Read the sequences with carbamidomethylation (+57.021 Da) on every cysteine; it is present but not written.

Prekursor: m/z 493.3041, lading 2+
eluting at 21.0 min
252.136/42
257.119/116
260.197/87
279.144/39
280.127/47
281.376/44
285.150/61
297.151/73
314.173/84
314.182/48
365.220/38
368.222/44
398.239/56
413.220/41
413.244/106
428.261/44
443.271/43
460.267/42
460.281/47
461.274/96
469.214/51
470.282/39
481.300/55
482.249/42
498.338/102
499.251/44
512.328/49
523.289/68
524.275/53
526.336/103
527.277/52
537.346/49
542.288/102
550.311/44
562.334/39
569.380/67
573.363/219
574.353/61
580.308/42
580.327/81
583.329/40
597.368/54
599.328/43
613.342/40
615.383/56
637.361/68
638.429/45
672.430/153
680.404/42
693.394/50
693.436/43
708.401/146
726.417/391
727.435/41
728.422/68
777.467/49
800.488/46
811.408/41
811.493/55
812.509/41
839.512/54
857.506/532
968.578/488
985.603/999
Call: KGQVLAEIK - 99%
Modified residues: none | Formula: C44H80N12O13 | Monoisotopic mass: 984.5968 Da | Precursor mass error: -3.2 ppm | Bond coverage: 8 of 8 | Precursor neutral mass: 984.594 Da | Order not fixed by the main ion series: none
Explained peaks: 260.20 y2; 460.28 y4; 573.36 y5; 672.43 y6; 800.49 y7; 857.51 y8; 314.18 b3; 413.24 b4; 526.34 b5; 597.37 b6; 726.42 b7; 839.51 b8; 297.15 b3-NH3; 708.40 b7-H2O; 498.34 a5; 569.38 a6; 985.60 p; 314.17 int. LAE; 398.24 int. GQVL

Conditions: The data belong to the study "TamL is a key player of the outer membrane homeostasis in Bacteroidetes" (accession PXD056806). The sample comes from Flavobacterium johnsoniae. Experimental condition: medium: CYE medium. The proteins had been digested by trypsin. Acquisition instrument: timsTOF Pro.